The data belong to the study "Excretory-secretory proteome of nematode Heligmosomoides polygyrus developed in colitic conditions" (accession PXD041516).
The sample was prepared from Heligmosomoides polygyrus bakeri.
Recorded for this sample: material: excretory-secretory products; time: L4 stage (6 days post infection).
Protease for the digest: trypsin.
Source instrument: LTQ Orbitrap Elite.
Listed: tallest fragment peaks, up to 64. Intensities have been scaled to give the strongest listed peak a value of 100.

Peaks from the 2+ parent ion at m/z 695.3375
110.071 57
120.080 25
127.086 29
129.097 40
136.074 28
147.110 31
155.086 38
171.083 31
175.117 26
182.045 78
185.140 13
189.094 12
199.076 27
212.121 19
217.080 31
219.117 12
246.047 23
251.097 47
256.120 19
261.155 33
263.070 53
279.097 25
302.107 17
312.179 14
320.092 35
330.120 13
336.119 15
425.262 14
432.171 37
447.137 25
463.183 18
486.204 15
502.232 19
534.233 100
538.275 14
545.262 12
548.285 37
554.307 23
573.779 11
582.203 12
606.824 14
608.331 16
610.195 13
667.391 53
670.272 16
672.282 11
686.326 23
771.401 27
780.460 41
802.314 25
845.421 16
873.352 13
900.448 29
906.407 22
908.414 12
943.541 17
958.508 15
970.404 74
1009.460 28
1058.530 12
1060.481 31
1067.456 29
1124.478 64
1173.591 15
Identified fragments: 175.12 [y1 +R]; 312.18 [y2 +H]; 425.26 [y3 +L]; 554.31 [y4 +E]; 667.39 [y5 +L]; 780.46 [y6 +I]; 943.54 [y7 +Y]; 1173.59 [y9 +DD]; 217.08 [b2 +TD]; 447.14 [b4 +DD]; 610.20 [b5 +Y]; 1060.48 [b9-H2O]; 582.20 [a5]; 686.33 [precursor-H2O 2+]; 110.07 [immonium H]; 136.07 [immonium Y]
Candidates:
  TDDDYILELHR, probability 0.99
Elemental formula: C60H92N16O22 | Calculated monoisotopic mass: 1388.6572 Da | Mass error: +2.3 ppm | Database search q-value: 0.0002 | Neutral mass: 1388.660 Da